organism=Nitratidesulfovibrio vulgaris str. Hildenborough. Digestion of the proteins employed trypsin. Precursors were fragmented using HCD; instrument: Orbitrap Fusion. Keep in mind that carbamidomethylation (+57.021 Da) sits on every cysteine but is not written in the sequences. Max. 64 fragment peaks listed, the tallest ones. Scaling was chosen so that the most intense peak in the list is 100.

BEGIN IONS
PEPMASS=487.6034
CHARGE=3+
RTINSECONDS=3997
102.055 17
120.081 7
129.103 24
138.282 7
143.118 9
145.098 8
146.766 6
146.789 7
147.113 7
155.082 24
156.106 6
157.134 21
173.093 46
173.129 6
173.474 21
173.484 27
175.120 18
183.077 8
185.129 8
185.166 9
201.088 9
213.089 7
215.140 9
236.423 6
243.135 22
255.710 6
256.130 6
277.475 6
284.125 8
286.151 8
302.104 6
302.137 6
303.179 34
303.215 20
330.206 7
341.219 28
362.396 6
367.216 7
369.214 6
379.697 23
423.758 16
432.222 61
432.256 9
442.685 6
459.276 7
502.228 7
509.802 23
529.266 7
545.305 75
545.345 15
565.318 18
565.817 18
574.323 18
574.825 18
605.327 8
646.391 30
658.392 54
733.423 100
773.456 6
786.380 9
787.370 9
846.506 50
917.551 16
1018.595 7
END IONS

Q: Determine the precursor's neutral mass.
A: Mass (neutral) 1459.788 Da, computed as (m/z − 1.00728) × 3.

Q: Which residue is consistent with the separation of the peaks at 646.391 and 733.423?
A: Here the gap is 87.032, a match for serine (S) with its residue mass of 87.032.

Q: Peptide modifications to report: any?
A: The answer is no.

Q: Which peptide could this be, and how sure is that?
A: EALETALSTIERK
Conf.: 99%

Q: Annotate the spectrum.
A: 102.055: a1; 129.103: y1-H2O; 147.113: y1; 157.134: int(AL-CO); 173.093: a2; 183.077: b2-H2O; 185.129: int(AL); 201.088: b2; 215.140: int(TI); 243.135: int(LE); 284.125: int(ETA-H2O); 286.151: int(ER); 302.137: int(ETA); 303.215: y2; 367.216: y6++; 423.758: y7++; 432.256: y3; 459.276: y8++; 509.802: y9++; 545.345: y4; 565.318: y10-H2O++; 565.817: y10-H2O++ isotope; 574.323: y10++; 574.825: y10++ isotope; 646.391: y5; 733.423: y6; 846.506: y7; 917.551: y8; 1018.595: y9

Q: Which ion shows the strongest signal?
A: m/z 733.423: y6, the last 6 residues (STIERK), charge 1+.

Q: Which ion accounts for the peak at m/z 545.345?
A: The ion y4 gives the peak at m/z 545.345; it corresponds to the last 4 residues (IERK), charge 1+.

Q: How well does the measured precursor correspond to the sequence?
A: Since the calculated m/z is 487.6034, the error works out to +0.1 ppm.